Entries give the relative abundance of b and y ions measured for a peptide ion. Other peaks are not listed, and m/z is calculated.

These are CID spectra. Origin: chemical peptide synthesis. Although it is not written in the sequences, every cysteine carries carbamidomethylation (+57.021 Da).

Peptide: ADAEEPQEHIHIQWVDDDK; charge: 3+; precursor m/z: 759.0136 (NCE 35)
-----
880.424 ... 100 <y_14(2+)>
1007.406 ... 28 <b_9>
944.945 ... 23 <y_15(2+)>
1044.985 ... 15 <y_17(2+)>
1009.466 ... 13 <y_16(2+)>
949.937 ... 8 <b_16(2+)>
1018.484 ... 8 <y_8>
749.850 ... 7 <b_13(2+)>
516.194 ... 6 <b_5>
629.278 ... 6 <b_11(2+)>
262.140 ... 5 <y_2>
685.820 ... 5 <b_12(2+)>
703.347 ... 5 <y_11(2+)>
1064.964 ... 5 <b_18(2+)>
377.167 ... 4 <y_3>
741.305 ... 4 <b_7>
905.400 ... 4 <y_7>
387.151 ... 3 <b_4>
578.275 ... 3 <y_9(2+)>
777.341 ... 3 <y_6>
842.889 ... 3 <b_14(2+)>
892.424 ... 3 <b_15(2+)>
258.108 ... 2 <b_3>
492.194 ... 2 <y_4>
591.262 ... 2 <y_5>
634.817 ... 2 <y_10(2+)>
1155.543 ... 2 <y_9>
767.868 ... 1 <y_12(2+)>
870.348 ... 1 <b_8>
1120.491 ... 1 <b_10>
1370.634 ... 1 <b_12>
1498.692 ... 1 <b_13>
-----

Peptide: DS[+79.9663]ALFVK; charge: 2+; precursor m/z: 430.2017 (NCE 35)
-----
393.250 ... 100 <y_3>
372.688 ... 57 <y_6(2+)>
577.371 ... 57 <y_5>
506.334 ... 47 <y_4>
246.181 ... 43 <y_2>
467.154 ... 38 <b_4>
147.113 ... 28 <y_1>
283.033 ... 25 <b_2>
354.070 ... 15 <b_3>
713.291 ... 10 <b_6>
614.222 ... 9 <b_5>
289.189 ... 5 <y_5(2+)>
-----

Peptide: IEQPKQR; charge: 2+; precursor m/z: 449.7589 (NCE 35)
-----
528.325 ... 100 <y_4>
656.384 ... 34 <y_5>
243.134 ... 22 <b_2>
393.217 ... 18 <y_6(2+)>
371.193 ... 15 <b_3>
431.272 ... 15 <y_3>
328.696 ... 14 <y_5(2+)>
303.178 ... 8 <y_2>
175.119 ... 7 <y_1>
785.426 ... 4 <y_6>
264.666 ... 3 <y_4(2+)>
724.399 ... 3 <b_6>
-----

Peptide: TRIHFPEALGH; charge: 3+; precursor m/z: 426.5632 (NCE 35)
-----
312.161 ... 100 <y_6(2+)>
508.299 ... 54 <b_4>
623.315 ... 46 <y_6>
655.367 ... 36 <b_5>
328.187 ... 33 <b_5(2+)>
385.695 ... 26 <y_7(2+)>
561.806 ... 11 <b_10(2+)>
254.653 ... 10 <b_4(2+)>
397.219 ... 10 <y_4>
526.262 ... 7 <y_5>
156.077 ... 6 <y_1>
441.235 ... 5 <b_7(2+)>
476.754 ... 5 <b_8(2+)>
533.296 ... 4 <b_9(2+)>
213.098 ... 3 <y_2>
376.714 ... 3 <b_6(2+)>
199.113 ... 2 <y_4(2+)>
326.182 ... 2 <y_3>
510.767 ... 2 <y_9(2+)>
770.383 ... 1 <y_7>
-----

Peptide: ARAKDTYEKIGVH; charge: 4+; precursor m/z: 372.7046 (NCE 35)
-----
532.280 ... 100 <b_9(2+)>
312.167 ... 82 <y_3>
156.077 ... 48 <y_1>
425.251 ... 47 <y_4>
473.753 ... 43 <y_8(2+)>
271.656 ... 42 <b_5(2+)>
213.129 ... 39 <y_4(2+)>
423.229 ... 35 <y_7(2+)>
444.914 ... 32 <b_12(3+)>
392.884 ... 29 <b_10(3+)>
427.278 ... 29 <b_4>
354.514 ... 28 <y_9(3+)>
468.233 ... 21 <b_8(2+)>
531.267 ... 21 <y_9(2+)>
277.176 ... 16 <y_5(2+)>
316.171 ... 12 <y_8(3+)>
228.146 ... 11 <b_2>
542.305 ... 11 <b_5>
299.183 ... 9 <b_3>
214.142 ... 8 <b_4(2+)>
553.346 ... 8 <y_5>
322.180 ... 7 <b_6(2+)>
341.698 ... 7 <y_6(2+)>
403.711 ... 7 <b_7(2+)>
682.388 ... 7 <y_6>
420.891 ... 6 <y_11(3+)>
255.145 ... 5 <y_2>
411.891 ... 5 <b_11(3+)>
472.925 ... 4 <y_12(3+)>
588.822 ... 3 <b_10(2+)>
617.333 ... 3 <b_11(2+)>
806.416 ... 3 <b_7>
935.458 ... 3 <b_8>
185.120 ... 2 <y_5(3+)>
643.352 ... 2 <b_6>
-----

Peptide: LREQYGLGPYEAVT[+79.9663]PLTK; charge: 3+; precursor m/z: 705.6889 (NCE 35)
-----
599.791 ... 100 <y_10(2+)>
689.344 ... 82 <b_12(2+)>
653.825 ... 81 <b_11(2+)>
738.380 ... 75 <y_6>
628.302 ... 65 <y_11(2+)>
639.311 ... 65 <y_5>
809.417 ... 64 <y_7>
860.462 ... 46 <b_7>
458.297 ... 45 <y_4>
829.385 ... 43 <b_14(2+)>
917.484 ... 43 <b_8>
690.357 ... 34 <b_5>
589.304 ... 28 <b_10(2+)>
684.844 ... 26 <y_12(2+)>
938.459 ... 23 <y_8>
469.733 ... 20 <y_8(2+)>
934.453 ... 20 <b_16(2+)>
459.246 ... 16 <b_8(2+)>
527.294 ... 15 <b_4>
747.378 ... 9 <b_6>
984.977 ... 9 <b_17(2+)>
430.735 ... 8 <b_7(2+)>
1101.523 ... 8 <y_9>
270.192 ... 7 <b_2>
1014.537 ... 7 <b_9>
1198.576 ... 7 <y_10>
507.772 ... 6 <b_9(2+)>
923.437 ... 6 <y_16(2+)>
1255.597 ... 6 <y_11>
405.212 ... 5 <y_7(2+)>
229.652 ... 4 <y_4(2+)>
248.160 ... 4 <y_2>
345.682 ... 4 <b_5(2+)>
361.245 ... 4 <y_3>
369.694 ... 4 <y_6(2+)>
374.193 ... 4 <b_6(2+)>
399.235 ... 4 <b_3>
551.265 ... 4 <y_9(2+)>
713.355 ... 4 <y_13(2+)>
858.916 ... 4 <y_15(2+)>
877.911 ... 4 <b_15(2+)>
1001.488 ... 4 <y_17(2+)>
320.159 ... 3 <y_5(2+)>
1177.600 ... 3 <b_10>
794.887 ... 2 <y_14(2+)>
-----

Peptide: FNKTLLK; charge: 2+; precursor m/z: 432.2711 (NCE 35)
-----
602.424 ... 100 <y_5>
717.429 ... 75 <b_6>
474.329 ... 67 <y_4>
147.113 ... 54 <y_1>
262.119 ... 42 <b_2>
358.737 ... 33 <y_6(2+)>
716.466 ... 33 <y_6>
260.197 ... 29 <y_2>
359.218 ... 29 <b_6(2+)>
604.345 ... 29 <b_5>
373.281 ... 25 <y_3>
301.715 ... 12 <y_5(2+)>
390.214 ... 12 <b_3>
491.261 ... 8 <b_4>
-----

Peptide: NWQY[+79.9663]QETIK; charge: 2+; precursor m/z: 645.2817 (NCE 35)
-----
989.434 ... 100 <y_7>
861.375 ... 92 <y_6>
588.260 ... 88 <y_8(2+)>
301.130 ... 30 <b_2>
429.188 ... 23 <b_3>
618.346 ... 21 <y_5>
672.218 ... 10 <b_4>
495.221 ... 9 <y_7(2+)>
490.287 ... 8 <y_4>
361.245 ... 7 <y_3>
1143.451 ... 6 <b_8>
929.319 ... 5 <b_6>
800.276 ... 4 <b_5>
1030.367 ... 4 <b_7>
260.197 ... 3 <y_2>
1175.513 ... 3 <y_8>
-----